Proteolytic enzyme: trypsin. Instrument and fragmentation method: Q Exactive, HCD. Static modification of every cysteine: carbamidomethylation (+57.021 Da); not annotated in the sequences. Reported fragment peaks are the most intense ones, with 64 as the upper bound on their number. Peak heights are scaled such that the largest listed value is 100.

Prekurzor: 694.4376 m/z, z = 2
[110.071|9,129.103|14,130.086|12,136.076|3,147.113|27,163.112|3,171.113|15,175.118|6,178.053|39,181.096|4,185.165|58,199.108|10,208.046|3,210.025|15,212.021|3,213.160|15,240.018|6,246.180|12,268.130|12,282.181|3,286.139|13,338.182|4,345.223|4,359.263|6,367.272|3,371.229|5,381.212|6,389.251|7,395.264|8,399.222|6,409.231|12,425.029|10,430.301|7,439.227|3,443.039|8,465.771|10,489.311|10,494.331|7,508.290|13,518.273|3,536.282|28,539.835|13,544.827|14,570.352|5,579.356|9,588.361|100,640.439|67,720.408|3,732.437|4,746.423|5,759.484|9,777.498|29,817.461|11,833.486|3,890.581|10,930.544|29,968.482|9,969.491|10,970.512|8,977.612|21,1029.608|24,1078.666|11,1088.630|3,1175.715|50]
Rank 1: LVPTSLHPIALVK
Conf.: 99%
PTMs: none
Theoretical neutral mass: 1386.8599 Da
Explained intensity: 70%
Backbone bonds with an ion: 10 of 12
Observed mass: 1386.861 Da
Assignments: 110.071 = imm H, 129.103 = y1-H2O, 130.086 = y1-NH3, 147.113 = y1, 171.113 = internal PT-CO, 181.096 = internal PT-H2O, 185.165 = a2, 199.108 = internal PT, 213.160 = b2, 246.180 = y2, 268.130 = internal PTS-H2O, 282.181 = internal PIA, 286.139 = internal PTS, 338.182 = internal SLH, 359.263 = y3, 389.251 = y7++, 395.264 = internal PIAL, 399.222 = internal PTSL, 430.301 = y4, 439.227 = internal TSLH, 489.311 = y9++, 494.331 = internal PIALV, 536.282 = internal PTSLH, 539.835 = y10++, 579.356 = y11-H2O++, 588.361 = y11++, 640.439 = y6, 777.498 = y7, 890.581 = y8, 977.612 = y9, 1029.608 = b10, 1078.666 = y10, 1175.715 = y11